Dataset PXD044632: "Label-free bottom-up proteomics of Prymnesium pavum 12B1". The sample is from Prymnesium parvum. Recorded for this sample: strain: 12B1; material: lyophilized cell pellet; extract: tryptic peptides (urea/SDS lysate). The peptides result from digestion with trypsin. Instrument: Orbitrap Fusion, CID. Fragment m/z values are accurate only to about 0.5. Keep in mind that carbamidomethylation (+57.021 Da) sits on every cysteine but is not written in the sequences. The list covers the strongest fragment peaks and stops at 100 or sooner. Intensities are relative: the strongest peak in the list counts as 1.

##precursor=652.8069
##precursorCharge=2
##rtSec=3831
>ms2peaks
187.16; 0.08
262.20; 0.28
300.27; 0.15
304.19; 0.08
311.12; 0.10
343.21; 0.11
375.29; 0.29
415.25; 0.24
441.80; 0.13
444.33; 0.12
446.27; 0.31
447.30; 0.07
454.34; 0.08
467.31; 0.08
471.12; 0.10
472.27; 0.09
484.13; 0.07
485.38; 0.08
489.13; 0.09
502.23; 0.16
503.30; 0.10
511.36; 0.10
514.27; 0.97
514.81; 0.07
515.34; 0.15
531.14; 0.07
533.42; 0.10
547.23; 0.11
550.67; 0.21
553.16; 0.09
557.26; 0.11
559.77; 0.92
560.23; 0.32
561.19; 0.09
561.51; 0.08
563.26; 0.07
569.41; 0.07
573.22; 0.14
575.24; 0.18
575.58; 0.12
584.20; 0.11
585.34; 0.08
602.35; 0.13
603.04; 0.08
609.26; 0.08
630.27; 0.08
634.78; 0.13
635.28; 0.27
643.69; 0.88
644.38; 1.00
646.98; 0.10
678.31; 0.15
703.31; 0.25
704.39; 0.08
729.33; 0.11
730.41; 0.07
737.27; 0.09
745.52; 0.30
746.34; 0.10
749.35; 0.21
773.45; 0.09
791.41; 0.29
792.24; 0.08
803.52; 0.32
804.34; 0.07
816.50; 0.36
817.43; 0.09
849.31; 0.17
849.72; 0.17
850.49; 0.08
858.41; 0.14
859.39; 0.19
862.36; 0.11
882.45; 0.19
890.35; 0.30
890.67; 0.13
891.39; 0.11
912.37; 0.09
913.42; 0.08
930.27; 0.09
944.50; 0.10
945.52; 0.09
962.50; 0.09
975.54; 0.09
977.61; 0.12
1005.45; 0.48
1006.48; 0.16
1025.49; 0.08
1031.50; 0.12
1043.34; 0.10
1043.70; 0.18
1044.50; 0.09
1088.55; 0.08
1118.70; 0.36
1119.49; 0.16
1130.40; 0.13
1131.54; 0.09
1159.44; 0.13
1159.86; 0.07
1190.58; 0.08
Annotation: 187.16 [b2], 300.27 [b3], 415.25 [b4], 484.13 [b5-H2O], 502.23 [b5], 514.27 [y4], 559.77 [y9^2+], 609.26 [y10^2+], 773.45 [b7-H2O], 791.41 [b7], 792.24 [b7 iso1], 803.52 [y6], 804.34 [y6 iso1], 890.35 [y7], 1005.45 [y8], 1006.48 [y8 iso1], 1118.70 [y9], 1130.40 [b10], 1131.54 [b10 iso1]
Proposed sequence: SVLDSCEPELR (confident, 99%)
PTMs: only the fixed ones; Molecular formula: C53H89N15O21S; Monoisotopic mass: 1303.6078 Da; Bond coverage: 7 of 10; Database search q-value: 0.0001; Precursor neutral mass: 1303.599 Da; Residues the ladder does not order: C6-E7, P8-L10